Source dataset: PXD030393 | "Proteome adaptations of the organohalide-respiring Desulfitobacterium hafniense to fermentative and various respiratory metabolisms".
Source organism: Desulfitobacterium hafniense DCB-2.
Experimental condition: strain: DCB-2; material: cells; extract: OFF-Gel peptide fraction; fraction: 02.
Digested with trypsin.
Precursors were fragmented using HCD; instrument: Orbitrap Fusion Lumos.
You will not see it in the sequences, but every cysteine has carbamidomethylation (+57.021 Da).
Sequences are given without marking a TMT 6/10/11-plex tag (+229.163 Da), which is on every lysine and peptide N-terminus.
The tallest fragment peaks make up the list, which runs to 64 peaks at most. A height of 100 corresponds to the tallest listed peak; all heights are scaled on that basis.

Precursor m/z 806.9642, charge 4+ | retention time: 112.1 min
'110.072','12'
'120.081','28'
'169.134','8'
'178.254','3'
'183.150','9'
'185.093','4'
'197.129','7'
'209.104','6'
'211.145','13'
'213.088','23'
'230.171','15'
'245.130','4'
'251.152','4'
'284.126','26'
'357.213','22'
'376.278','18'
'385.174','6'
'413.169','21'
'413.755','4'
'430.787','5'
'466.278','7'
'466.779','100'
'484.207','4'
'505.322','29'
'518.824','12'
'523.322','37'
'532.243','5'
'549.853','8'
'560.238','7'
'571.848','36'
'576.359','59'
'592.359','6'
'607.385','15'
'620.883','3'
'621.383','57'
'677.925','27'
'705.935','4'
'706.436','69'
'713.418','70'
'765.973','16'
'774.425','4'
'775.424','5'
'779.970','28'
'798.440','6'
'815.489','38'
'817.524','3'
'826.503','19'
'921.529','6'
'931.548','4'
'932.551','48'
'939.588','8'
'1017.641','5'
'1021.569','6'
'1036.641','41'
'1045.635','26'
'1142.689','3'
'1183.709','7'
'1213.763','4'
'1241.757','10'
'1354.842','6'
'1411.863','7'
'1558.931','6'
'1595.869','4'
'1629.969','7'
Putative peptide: TKEDIPVLGFAPDAEFPLIHAEK
Match confidence: very high, 99%
Other contenders: none close
Modifications: only the fixed ones
Theoretical neutral mass: 3223.8101 Da
Precursor error: +5.4 ppm
Matched intensity: 92%
Protein: Dipeptidase (Dhaf_2770, B8FX75)
Location: 164-186
Protein's organism: Desulfitobacterium hafniense
Neutral mass: 3223.828 Da
Order not fixed by the main ion series: T1-E3, P12-D13, A14-E15
Explained peaks: b4^2+ 466.78, y4 713.42, b9^2+ 706.44, y3 576.36, b7^2+ 621.38, b4 932.55, y7 1036.64, b11^2+ 815.49, b5^2+ 523.32, b6^2+ 571.85, y2 505.32, b10^2+ 779.97, immonium F 120.08, b8^2+ 677.93, b5 1045.64, int(APD) 284.13, int(PD) 213.09, y4^2+ 357.21, int(PDAE) 413.17, y5 826.50, y1 376.28, cleaved tag 230.17, int(IP) 211.15, y7^2+ 518.82, immonium H 110.07, b7 1241.76, int(IP-CO) 183.15, y6 939.59, int(PV-CO) 169.13, b11 1629.97, y8 1183.71, b9 1411.86, int(PDAEF) 560.24, int(PV) 197.13, b13^2+ 921.53, b15^2+ 1021.57, b8 1354.84, b10 1558.93, int(HA) 209.10, y8^2+ 592.36, y12^2+ 798.44, a5 1017.64, int(IH) 251.15, y12 1595.87, int(PD-CO) 185.09, a7 1213.76, y5^2+ 413.76, int(FP) 245.13, b6 1142.69, b3 817.52